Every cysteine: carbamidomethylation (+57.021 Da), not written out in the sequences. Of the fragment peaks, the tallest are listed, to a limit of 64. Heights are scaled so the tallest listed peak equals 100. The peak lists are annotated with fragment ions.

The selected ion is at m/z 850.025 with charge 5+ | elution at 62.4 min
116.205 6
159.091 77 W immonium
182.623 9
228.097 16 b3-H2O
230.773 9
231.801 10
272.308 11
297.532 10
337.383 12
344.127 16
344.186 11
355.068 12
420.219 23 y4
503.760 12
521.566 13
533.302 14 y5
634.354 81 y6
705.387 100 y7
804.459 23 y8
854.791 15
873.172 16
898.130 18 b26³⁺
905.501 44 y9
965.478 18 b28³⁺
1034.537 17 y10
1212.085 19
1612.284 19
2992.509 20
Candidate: GTSVQSIELVLPPHANHHGNTFGGQIMAWMETVATISASR at M+1 [uncertain]
Precursor neutral mass: 4245.089 Da (M+1 peak)

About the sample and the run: The sample was prepared from Homo sapiens. The protease used was trypsin. Fragmentation was done with HCD.